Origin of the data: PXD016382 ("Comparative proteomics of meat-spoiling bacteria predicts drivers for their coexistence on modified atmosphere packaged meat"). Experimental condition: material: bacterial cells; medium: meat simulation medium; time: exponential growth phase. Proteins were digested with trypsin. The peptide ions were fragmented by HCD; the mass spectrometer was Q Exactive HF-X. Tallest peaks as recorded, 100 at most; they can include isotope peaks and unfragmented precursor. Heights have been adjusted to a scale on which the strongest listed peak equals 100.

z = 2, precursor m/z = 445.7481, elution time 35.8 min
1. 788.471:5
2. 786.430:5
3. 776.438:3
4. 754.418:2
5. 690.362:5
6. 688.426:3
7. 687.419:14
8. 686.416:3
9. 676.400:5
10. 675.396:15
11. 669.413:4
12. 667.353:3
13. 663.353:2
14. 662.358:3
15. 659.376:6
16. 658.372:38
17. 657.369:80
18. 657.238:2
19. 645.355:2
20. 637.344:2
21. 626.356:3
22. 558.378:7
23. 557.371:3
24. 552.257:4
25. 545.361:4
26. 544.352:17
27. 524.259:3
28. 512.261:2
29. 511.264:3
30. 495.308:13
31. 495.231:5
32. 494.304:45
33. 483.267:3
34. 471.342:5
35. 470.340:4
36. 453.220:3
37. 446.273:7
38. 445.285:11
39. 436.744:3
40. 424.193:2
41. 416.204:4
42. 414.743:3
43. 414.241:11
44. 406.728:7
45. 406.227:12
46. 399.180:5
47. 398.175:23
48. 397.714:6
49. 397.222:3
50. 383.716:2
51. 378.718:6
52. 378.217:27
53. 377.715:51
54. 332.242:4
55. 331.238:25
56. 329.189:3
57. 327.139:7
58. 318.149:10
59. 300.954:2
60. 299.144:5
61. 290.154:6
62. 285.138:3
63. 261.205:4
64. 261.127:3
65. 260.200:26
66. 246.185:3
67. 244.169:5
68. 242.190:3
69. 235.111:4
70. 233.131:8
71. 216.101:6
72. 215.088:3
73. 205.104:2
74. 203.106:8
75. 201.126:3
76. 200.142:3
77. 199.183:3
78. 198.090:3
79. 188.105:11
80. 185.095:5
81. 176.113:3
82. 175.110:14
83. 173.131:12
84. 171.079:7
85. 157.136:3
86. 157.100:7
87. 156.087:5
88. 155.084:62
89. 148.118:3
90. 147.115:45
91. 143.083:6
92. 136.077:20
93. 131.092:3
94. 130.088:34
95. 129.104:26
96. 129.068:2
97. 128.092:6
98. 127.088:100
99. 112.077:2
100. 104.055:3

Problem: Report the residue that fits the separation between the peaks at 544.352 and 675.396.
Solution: The residue matching the gap of 131.044 is methionine (M), residue mass 131.040.

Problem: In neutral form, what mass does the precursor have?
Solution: The m/z less the proton mass (1.00728), all multiplied by 2, is 889.482 Da.

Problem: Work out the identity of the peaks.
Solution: 147.115 y1, 260.200 y2, 331.238 y3, 544.352 y5, 675.396 y6, 776.438 y7, 216.101 b2, 129.104 y1-H2O, 130.088 y1-NH3, 242.190 y2-H2O, 198.090 b2-H2O, 188.105 a2, 436.744 prec-H2O²⁺, 416.204 int MVNA, 104.055 imm(M), 131.092 y1-NH3+i, 148.118 y1+i, 261.205 y2+i, 332.242 y3+i, 676.400 y6+i

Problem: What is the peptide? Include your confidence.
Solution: NTMVNALK
Confidence in the match: 0.99

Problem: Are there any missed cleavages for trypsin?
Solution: Count: 0.